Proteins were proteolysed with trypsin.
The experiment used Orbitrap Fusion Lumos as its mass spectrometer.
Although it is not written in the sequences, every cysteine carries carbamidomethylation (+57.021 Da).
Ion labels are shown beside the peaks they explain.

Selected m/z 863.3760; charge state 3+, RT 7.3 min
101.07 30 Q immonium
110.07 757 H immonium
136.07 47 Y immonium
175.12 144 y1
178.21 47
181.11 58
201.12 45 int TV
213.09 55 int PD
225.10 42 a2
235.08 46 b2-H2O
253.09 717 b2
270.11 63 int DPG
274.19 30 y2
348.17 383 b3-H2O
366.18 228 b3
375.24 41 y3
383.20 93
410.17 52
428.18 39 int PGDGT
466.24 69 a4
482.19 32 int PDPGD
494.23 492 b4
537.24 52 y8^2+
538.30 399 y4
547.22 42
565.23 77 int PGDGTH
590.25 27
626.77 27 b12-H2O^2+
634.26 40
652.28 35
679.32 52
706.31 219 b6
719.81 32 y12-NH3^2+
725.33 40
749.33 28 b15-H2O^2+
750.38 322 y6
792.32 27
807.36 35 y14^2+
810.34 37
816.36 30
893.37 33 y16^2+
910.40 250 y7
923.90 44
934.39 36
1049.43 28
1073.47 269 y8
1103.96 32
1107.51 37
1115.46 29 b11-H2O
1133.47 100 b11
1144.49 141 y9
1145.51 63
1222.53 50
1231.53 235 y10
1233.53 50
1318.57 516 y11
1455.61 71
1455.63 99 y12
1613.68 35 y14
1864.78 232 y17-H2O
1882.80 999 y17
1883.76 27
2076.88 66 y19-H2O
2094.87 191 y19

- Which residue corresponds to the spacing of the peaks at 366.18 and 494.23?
  A gap of 128.05 fits glutamine (Q), residue mass 128.06.

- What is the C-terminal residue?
  Residue: arginine (R).

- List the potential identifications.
  HDLQPDPGDGTHSSAYCPDYTVR (very strong, 99%)

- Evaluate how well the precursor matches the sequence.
  The m/z calculates to 863.3751, so the error is +1.1 ppm.

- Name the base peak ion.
  You are looking at y17 at m/z 1882.80, which corresponds to the last 17 residues (PGDGTHSSAYCPDYTVR), charge 1+.

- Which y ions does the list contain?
  y1, y2, y3, y4, y6, y7, y8, y9, y10, y11, y12, y14, y16, y17 and y19.